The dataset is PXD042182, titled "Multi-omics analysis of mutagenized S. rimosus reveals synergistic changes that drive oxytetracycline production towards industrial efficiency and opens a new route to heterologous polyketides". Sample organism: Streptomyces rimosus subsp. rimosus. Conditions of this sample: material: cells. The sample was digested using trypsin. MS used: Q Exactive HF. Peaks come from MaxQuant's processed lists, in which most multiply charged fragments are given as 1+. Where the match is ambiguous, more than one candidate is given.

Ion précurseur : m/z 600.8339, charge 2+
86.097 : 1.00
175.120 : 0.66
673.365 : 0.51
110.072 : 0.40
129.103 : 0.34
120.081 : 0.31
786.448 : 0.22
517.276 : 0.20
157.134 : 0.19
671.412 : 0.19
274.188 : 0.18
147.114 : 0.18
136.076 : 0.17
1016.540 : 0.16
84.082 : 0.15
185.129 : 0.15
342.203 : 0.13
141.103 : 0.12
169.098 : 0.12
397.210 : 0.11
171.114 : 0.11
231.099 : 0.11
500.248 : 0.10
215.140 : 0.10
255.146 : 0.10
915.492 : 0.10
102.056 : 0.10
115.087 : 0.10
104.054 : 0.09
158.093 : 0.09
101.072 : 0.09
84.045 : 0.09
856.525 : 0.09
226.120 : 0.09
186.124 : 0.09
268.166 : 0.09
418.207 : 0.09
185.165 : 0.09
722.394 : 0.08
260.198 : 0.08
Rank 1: ALTELGVVAGDR
ID confidence: very high
Other possibilities: nothing close
Formula: C51H89N15O18 | Mass error: +1.9 ppm | Intensity explained: 57% | Bonds covered: 7 of 11 | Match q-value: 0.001 | Protein match: Acetyl-coenzyme A synthetase (acsA2, A0ABY3Z215) | Measured neutral mass: 1199.653 Da
Peak labels: immonium E-H2O = 84.045, immonium L/I = 86.097, immonium E = 102.056, a2 = 157.134, y1-NH3 = 158.093, int. LG = 171.114, y1 = 175.120, b2 = 185.129, int. LT = 215.140, int. TE = 231.099, b3-H2O = 268.166, b4-H2O = 397.210, y4 = 418.207, y5-NH3 = 500.248, y5 = 517.276, y7 = 673.365, y8 = 786.448, y9 = 915.492, y10 = 1016.540